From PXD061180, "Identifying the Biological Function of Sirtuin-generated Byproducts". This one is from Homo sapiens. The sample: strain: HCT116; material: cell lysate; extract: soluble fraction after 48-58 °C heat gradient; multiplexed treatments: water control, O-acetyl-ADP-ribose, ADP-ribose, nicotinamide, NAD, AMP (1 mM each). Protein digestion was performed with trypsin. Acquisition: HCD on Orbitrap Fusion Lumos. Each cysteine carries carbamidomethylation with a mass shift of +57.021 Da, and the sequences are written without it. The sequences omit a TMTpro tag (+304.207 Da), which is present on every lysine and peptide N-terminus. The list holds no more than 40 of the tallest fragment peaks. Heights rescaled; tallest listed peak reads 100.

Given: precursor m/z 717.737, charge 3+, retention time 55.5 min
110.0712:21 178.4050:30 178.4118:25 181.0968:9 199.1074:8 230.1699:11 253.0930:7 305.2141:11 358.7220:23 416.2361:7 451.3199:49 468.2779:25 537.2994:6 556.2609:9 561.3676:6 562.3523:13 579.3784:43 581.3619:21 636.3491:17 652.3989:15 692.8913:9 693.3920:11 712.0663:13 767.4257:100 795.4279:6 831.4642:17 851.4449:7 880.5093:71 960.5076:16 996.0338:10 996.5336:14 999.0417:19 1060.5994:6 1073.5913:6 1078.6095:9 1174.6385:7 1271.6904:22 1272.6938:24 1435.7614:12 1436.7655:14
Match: YLADLPTLEDHQK - 99%
Formula: C85[13C]14H157N19[15N]4O29; Calculated monoisotopic mass: 2150.1869 Da; Precursor neutral mass: 2150.189 Da
Fragment annotation:
- 451.3199: y1
- 579.3784: y2
- 358.7220: y3++
- 831.4642: y4
- 416.2361: y4++
- 960.5076: y5
- 1073.5913: y6
- 537.2994: y6++
- 1174.6385: y7
- 1271.6904: y8
- 636.3491: y8++
- 692.8913: y9++
- 468.2779: b1
- 581.3619: b2
- 652.3989: b3
- 767.4257: b4
- 880.5093: b5
- 1078.6095: b7
- 1435.7614: b10
- 561.3676: y2-H2O
- 562.3523: y2-NH3
- 1060.5994: b7-H2O
- 712.0663: parent-NH3+++
- 181.0968: internal PT-H2O
- 199.1074: internal PT
- 253.0930: internal DH
- 556.2609: internal PTLED
- 110.0712: imm(H)
- 305.2141: cleaved tag
- 693.3920: y9++ isotope
- 1272.6938: y8 isotope
- 1436.7655: b10 isotope